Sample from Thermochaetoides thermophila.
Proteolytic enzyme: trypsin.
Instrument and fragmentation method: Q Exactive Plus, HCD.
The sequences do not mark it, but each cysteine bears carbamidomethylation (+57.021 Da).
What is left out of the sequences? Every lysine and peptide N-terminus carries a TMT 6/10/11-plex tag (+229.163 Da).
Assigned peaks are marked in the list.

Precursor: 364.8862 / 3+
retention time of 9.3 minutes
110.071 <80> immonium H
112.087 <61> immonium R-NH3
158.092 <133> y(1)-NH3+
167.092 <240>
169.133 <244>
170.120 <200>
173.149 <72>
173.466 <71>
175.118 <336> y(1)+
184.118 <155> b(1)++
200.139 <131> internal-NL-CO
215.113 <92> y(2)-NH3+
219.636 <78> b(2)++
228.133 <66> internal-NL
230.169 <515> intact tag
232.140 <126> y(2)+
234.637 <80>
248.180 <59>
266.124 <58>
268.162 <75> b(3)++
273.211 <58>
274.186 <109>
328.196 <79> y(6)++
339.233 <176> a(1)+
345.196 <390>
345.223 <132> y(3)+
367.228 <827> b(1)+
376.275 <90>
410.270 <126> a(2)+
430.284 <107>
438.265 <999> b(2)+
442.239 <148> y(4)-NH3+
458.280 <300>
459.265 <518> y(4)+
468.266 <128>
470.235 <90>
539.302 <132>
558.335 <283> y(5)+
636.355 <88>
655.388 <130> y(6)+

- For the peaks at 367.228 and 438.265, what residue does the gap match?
  The difference is 71.037, which corresponds to alanine (A), residue mass 71.037.

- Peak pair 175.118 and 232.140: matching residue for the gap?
  Spacing 57.022 -> glycine (G), residue mass 57.021.

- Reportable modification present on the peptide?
  No modifications to list.

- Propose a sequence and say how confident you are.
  {"HAPVNLGR": "99%"}

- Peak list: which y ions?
  y1, y2, y3, y4, y5 and y6.